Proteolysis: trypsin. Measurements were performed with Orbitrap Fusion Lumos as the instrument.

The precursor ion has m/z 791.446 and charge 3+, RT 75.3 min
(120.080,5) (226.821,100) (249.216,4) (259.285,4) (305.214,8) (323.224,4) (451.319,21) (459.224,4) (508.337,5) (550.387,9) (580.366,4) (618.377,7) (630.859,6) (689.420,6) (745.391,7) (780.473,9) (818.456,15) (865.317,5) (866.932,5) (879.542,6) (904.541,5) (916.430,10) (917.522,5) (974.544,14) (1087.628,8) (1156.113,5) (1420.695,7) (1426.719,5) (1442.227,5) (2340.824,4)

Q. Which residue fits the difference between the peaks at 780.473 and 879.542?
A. Peak-to-peak difference 99.069; matches valine (V), residue mass 99.068.

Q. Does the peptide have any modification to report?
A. Yes. Mods: a TMTpro tag on the N-terminus, oxidation on M11 and a TMTpro tag on K17.

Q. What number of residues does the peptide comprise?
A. A total of 17 residues.

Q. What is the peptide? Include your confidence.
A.
  [+304.2071]-EALAEVGITGM[+15.9949]TVTEVK[+304.2071] 99%

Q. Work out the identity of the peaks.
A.
451.319 y(1)
550.387 y(2)
780.473 y(4)
879.542 y(5)
618.377 b(3)
689.420 b(4)
818.456 b(5)
917.522 b(6)
974.544 b(7)
1087.628 b(8)
305.214 intact tag

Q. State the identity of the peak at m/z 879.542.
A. The ion observed at m/z 879.542 is y(5). It represents the last 5 residues (VTEVK), charge 1+.